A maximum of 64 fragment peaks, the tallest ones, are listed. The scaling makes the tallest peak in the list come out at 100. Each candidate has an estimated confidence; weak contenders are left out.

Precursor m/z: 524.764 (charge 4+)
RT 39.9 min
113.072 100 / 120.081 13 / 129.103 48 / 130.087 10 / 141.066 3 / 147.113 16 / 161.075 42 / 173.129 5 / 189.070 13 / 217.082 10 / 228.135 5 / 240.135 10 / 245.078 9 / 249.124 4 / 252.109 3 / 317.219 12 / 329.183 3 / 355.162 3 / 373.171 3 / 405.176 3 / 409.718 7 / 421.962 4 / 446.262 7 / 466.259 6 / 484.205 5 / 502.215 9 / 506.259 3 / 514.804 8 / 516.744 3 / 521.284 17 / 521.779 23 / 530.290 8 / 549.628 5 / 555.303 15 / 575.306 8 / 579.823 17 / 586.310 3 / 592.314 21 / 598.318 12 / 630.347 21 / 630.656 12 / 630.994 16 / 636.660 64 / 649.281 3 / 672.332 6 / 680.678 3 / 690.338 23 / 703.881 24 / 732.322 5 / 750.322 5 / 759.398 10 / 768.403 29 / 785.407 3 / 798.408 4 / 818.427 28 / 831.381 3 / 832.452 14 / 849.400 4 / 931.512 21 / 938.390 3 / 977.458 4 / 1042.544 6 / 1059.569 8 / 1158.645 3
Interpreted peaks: 147.113 (y1) | 317.219 (y3) | 446.262 (y4) | 575.306 (y5) | 690.338 (y6) | 818.427 (y7) | 409.718 (y7 2+) | 931.512 (y8) | 466.259 (y8 2+) | 1059.569 (y9) | 530.290 (y9 2+) | 1158.645 (y10) | 579.823 (y10 2+) | 630.347 (y11 2+) | 703.881 (y12 2+) | 768.403 (y13 2+) | 832.452 (y14 2+) | 555.303 (y14 3+) | 598.318 (y15 3+) | 636.660 (y16 3+) | 189.070 (b2) | 938.390 (b8) | 129.103 (y1-H2O) | 130.087 (y1-NH3) | 1042.544 (y9-NH3) | 521.284 (y9-H2O 2+) | 521.779 (y9-NH3 2+) | 759.398 (y13-H2O 2+) | 161.075 (a2) | 217.082 (internal DE-CO) | 228.135 (internal VQ) | 245.078 (internal DE) | 249.124 (internal FT) | 329.183 (internal TVQ) | 355.162 (internal DEK-H2O) | 373.171 (internal DEK) | 502.215 (internal DEKE) | 506.259 (internal KEFT) | 120.081 (imm(F))
What it could be:
1. GMDEKEFTVQIKDEEGLK (prob. 0.99)
Formula: C90H146N22O33S
Backbone bonds with an ion: 15 of 17
Protein's organism: Homo sapiens
Measured neutral mass: 2095.027 Da
Order taken from the database: G1-M2, G16-L17

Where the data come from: Taxonomy: Homo sapiens. The digest was prepared with trypsin. Fragmentation was done with HCD.